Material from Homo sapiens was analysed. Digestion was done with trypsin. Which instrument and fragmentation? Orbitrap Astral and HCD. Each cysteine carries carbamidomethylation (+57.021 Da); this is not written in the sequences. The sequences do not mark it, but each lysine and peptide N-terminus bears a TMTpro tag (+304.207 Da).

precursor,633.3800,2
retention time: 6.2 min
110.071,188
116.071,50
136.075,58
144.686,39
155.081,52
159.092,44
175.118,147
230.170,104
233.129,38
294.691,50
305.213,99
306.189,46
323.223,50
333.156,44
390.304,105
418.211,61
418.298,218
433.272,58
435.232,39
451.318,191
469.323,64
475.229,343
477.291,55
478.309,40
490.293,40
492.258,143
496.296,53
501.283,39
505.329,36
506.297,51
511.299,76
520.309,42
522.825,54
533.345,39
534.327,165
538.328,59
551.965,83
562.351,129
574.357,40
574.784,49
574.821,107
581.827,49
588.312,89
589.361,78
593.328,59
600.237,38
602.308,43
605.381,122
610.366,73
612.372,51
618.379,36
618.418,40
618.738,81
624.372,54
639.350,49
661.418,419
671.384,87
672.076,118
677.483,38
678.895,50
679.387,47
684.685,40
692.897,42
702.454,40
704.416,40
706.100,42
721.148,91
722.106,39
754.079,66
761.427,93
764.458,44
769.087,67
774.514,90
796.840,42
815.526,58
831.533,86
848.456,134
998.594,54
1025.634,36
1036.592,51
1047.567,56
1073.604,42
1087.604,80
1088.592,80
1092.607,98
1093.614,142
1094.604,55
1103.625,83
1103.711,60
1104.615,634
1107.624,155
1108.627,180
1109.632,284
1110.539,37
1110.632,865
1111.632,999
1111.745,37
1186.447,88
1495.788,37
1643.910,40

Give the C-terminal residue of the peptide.
The residue is arginine (R).

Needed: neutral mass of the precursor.
1264.745 Da, found by subtracting 1.00728 from the m/z and multiplying the difference by 2.

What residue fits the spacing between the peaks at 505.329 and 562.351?
With a residue mass of 57.021, glycine (G) matches the gap of 57.022.

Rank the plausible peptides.
ISGVIGPYR - 0.99

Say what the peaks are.
- 661.42: b4
- 475.23: y4-17
- 418.30: b1
- 175.12: y1
- 492.26: y4
- 848.46: y8
- 562.35: b3
- 390.30: a1
- 305.21: intact tag
- 761.43: y7
- 774.51: b5
- 588.31: y5-17
- 831.53: b6
- 418.21: y3-17
- 136.08: Y immonium
- 624.37: prec-18(2+)
- 704.42: y6
- 435.23: y3
- 505.33: b2

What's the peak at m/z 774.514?
The signal at m/z 774.514 corresponds to b5, namely the first 5 residues (ISGVI), charge 1+.

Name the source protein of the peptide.
Laminin subunit beta-1 (LAMB1, P07942), residues 1209 to 1217.

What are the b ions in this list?
b1, b2, b3, b4, b5 and b6.